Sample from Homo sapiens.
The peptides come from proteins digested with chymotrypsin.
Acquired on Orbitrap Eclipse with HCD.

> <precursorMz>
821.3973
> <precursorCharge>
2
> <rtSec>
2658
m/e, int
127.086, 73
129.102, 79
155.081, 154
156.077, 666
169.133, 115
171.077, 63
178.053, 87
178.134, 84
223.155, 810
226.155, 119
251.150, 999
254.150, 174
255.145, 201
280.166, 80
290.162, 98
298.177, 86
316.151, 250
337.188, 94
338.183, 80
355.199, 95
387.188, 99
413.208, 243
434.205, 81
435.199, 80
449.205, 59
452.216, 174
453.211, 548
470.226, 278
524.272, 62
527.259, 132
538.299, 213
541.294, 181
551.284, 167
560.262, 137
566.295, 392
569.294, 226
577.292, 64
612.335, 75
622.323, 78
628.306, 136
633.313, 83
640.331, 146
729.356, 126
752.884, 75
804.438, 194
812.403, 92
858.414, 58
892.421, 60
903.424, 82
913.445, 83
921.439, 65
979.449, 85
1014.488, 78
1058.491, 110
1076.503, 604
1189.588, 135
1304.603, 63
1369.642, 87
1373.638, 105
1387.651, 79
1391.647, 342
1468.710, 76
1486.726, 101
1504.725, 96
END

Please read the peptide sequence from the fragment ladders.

Charge 2+ and m/z 821.3973 put the neutral mass of the precursor at 1640.780 Da.

y ladder (C-terminus first), start = water + proton (19.018):
y1 156.077: +137.059 = H
y2 255.145: +99.068 = V
y? 527.259: +272.114 = an unread stretch
y? 628.306: +101.047 = T
y? 729.356: +101.050 = T
y? 892.421: +163.065 = Y
y? 979.449: +87.028 = S
y? 1076.503: +97.054 = P
y? 1189.588: +113.085 = L/I
y? 1304.603: +115.015 = D
y? 1391.647: +87.044 = S
y? 1504.725: +113.078 = L/I
Intact peptide (MH+) less the final y ion: 137.06 = H

Reading the b ions from the N-terminus, with a proton (1.007) as the start:
b2 251.150: +250.143 = a gap consistent with H + L/I
b3 338.183: +87.033 = S
b4 453.211: +115.028 = D
b5 566.295: +113.084 = L/I
b? 913.445: +347.150 = an unread stretch
b? 1014.488: +101.043 = T
b? 1387.651: +373.163 = an unread stretch
b? 1486.726: +99.075 = V
(MH+ - H2O) less the final b ion: 137.05 = H

Partial sequence: HLSDLPSYTT[272.114 Da]VH. I and L are not distinguished.

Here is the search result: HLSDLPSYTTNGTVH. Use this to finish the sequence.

272.114 Da is NGT, whose residues add up to 272.112.
The peptide's calculated mass is 1640.779 Da.

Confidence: 0.99
Peak annotations: 251.150 is b2, 223.155 is a2, 156.077 is y1, 1076.503 is y10, 453.211 is b4, 566.295 is b5, 1391.647 is y13, 316.151 is LSD internal, 538.299 is a5, 255.145 is y2, 628.306 is y6, 1189.588 is y11, 527.259 is y5, 729.356 is y7, 1058.491 is y10-H2O, 1373.638 is y13-H2O, 1486.726 is b14, 1504.725 is y14, 812.403 is p-H2O²⁺, 1369.642 is b13-H2O, 298.177 is LPS internal, 979.449 is y9, 913.445 is b8, 280.166 is LPS-H2O internal, 435.199 is b4-H2O, 338.183 is b3, 1387.651 is b13, 1014.488 is b9, 1468.710 is b14-H2O, 1304.603 is y12, 892.421 is y8, 449.205 is PSYT internal